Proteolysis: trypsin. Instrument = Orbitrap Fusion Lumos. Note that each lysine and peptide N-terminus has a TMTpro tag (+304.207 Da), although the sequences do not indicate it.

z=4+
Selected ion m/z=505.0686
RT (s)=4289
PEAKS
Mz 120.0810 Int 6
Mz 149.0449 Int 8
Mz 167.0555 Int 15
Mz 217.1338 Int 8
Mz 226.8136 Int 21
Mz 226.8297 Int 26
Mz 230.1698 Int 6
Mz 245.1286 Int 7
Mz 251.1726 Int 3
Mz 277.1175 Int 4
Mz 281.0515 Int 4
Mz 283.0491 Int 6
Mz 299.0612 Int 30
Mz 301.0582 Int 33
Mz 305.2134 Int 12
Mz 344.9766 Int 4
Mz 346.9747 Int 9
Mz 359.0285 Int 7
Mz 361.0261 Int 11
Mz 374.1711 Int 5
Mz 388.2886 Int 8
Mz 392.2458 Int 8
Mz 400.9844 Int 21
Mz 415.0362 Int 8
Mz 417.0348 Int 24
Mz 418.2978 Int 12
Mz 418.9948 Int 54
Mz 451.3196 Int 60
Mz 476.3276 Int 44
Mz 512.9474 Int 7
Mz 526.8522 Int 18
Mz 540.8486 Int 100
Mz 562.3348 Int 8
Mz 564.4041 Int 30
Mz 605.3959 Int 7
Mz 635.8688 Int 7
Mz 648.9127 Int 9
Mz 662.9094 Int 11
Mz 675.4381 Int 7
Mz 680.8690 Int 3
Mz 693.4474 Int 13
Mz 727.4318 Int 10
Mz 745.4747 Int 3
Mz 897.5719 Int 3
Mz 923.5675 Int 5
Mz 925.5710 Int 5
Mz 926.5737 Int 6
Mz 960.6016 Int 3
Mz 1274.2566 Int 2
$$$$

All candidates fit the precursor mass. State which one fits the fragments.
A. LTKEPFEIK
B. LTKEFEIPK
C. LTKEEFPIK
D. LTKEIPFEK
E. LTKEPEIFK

LTKEPFEIK, labeled A. Matches (b and y ions) = 8 for A, 4 for B, 6 for C, 5 for D and 4 for E.

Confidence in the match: 0.99
Fragment ions: imm(F) = 120.0810, internal-PF-CO = 217.1338, internal-PF = 245.1286, internal-FE = 277.1175, tag ion = 305.2134, internal-EPF = 374.1711, b1 = 418.2978, y1 = 451.3196, b3++ = 476.3276, b4++ = 540.8486, y2 = 564.4041, b6++ = 662.9094, y3-H2O = 675.4381, y3 = 693.4474, b7++ = 727.4318